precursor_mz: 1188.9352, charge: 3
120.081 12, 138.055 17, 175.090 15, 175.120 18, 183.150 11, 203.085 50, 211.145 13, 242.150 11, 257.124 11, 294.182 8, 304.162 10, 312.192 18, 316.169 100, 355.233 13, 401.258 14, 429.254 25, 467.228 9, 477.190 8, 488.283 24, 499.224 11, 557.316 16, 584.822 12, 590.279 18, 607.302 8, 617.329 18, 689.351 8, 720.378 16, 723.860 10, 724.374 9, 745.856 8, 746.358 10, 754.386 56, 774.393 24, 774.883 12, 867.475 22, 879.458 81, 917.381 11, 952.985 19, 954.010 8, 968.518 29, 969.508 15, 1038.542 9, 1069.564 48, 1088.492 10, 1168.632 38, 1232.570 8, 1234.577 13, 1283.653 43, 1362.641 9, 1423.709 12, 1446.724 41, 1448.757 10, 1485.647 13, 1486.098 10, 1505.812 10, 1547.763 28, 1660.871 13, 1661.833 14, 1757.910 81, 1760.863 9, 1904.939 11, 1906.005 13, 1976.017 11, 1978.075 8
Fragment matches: {"175.120": "y1", "304.162": "y2", "488.283": "y4", "617.329": "y5", "754.386": "y6", "867.475": "y7", "968.518": "y8", "1069.564": "y9", "1168.632": "y10", "584.822": "y10^2", "1283.653": "y11", "1446.724": "y12", "723.860": "y12^2", "1547.763": "y13", "774.393": "y13^2", "1660.871": "y14", "1757.910": "y15", "879.458": "y15^2", "952.985": "y16^2", "1976.017": "y17", "203.085": "b2", "316.169": "b3", "429.254": "b4", "557.316": "b5", "720.378": "b6", "1234.577": "b11", "1362.641": "b12", "1904.939": "b17", "175.090": "a2", "401.258": "a4", "183.150": "PL-CO internal", "211.145": "PL internal", "242.150": "LQ internal", "257.124": "QQ internal", "294.182": "PLT-H2O internal", "312.192": "PLT internal", "355.233": "LLQ internal", "499.224": "QNQQ internal", "590.279": "PLTYN[Deamidated] internal", "689.351": "PLTYN[Deamidated]V internal", "120.081": "imm. F"}
Sequences that fit:
- MALLQYGSQNQQQVAFPLTYN[Deamidated]VTTIHEALER [confident, 99%]
Monoisotopic mass: 3563.7719 Da | Precursor mass error: +3.3 ppm | Intensity explained: 81% | Bond coverage: 23 of 30 | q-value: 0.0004 | From protein: Collagen alpha-2(VI) chain (Col6a2, Q02788) | Organism: Mus musculus | Order not fixed by the main ion series: M1-A2, G7-Q11, Q13-V14, A28-L29

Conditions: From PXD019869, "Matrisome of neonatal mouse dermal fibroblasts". The sample was obtained from Mus musculus. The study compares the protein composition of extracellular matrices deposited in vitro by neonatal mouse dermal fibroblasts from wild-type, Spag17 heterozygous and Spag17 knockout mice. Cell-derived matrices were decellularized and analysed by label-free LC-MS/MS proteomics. Conditions of this sample: material: extracellular matrix deposited by neonatal dermal fibroblasts; genotype: Spag17 heterozygous; extract: decellularized matrix, urea solubilized, deglycosylated, Lys-C/trypsin digest. Proteins were cut into peptides with trypsin. The instrument in this experiment was LTQ Orbitrap Velos.